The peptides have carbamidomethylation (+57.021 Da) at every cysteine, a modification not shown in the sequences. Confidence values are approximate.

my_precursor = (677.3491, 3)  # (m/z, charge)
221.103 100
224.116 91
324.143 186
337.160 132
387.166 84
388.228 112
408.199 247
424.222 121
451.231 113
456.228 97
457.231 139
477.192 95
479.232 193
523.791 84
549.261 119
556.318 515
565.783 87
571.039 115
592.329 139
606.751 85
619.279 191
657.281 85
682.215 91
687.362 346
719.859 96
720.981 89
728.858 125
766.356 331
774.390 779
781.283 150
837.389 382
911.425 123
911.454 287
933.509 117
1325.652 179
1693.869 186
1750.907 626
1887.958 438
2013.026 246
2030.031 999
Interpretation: AAHGAAILIDWHSMPAAAAR
Match confidence: confident
Formula: C90H140N28O24S
Explained intensity: 69%
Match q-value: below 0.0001
Protein: N-formylglutamate deformylase (CCNA_00780, A0A0H3C4L3)
Residues: 179-198
Labelled peaks: y4 388.23 | y6 556.32 | y7 687.36 | y8 774.39 | y9 911.45 | y9 2+ 456.23 | y10 2+ 549.26 | y12 1325.65 | y13 2+ 719.86 | y16 1693.87 | y17 1750.91 | y18 1887.96 | b4 337.16 | b5 408.20 | b6 479.23 | b7 592.33 | b10 933.51 | b14-H2O 2+ 728.86 | p 2030.03 | internal WH 324.14 | internal SMPA 387.17

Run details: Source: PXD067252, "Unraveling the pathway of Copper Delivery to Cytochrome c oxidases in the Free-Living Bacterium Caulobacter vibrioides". Sample origin: Caulobacter vibrioides NA1000. Experimental condition: strain: NA1000; material: whole cells. Digest: trypsin. Acquisition was done on timsTOF Pro.